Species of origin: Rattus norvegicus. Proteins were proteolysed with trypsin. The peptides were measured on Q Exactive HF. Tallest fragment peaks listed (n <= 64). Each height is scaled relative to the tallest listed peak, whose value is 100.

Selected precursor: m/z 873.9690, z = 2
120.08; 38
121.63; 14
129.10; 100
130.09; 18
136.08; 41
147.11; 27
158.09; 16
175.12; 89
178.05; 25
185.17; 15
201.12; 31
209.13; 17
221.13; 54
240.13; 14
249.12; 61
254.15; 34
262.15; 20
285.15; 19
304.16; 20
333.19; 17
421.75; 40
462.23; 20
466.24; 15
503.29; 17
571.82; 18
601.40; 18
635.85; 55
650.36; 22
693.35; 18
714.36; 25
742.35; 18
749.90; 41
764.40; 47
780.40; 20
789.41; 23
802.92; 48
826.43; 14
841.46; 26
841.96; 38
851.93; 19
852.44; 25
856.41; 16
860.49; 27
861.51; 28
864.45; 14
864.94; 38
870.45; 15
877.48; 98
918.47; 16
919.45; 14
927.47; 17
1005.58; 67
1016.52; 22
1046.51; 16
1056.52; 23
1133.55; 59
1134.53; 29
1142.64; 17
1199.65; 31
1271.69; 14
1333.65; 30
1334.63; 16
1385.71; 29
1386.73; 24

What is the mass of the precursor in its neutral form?
1745.923 Da, the result of (m/z minus 1.00728) times 2.

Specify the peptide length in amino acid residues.
16 residues.

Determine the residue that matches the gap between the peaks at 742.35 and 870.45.
The separation is 128.10, consistent with lysine (K) at residue mass 128.09.

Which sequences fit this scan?
TFLDAGHKLNFAVASR [99%]

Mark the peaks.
[(175.12, "y1"), (262.15, "y2"), (333.19, "y3"), (503.29, "y5"), (650.36, "y6"), (764.40, "y7"), (877.48, "y8"), (1005.58, "y9"), (1142.64, "y10"), (571.82, "y10^2"), (1199.65, "y11"), (635.85, "y12^2"), (1385.71, "y13"), (693.35, "y13^2"), (749.90, "y14^2"), (249.12, "b2"), (742.35, "b7"), (870.45, "b8"), (158.09, "y1-17"), (852.44, "b8-18"), (221.13, "a2"), (120.08, "F immonium")]

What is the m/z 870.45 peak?
The m/z 870.45 peak is b8, meaning the first 8 residues (TFLDAGHK), charge 1+.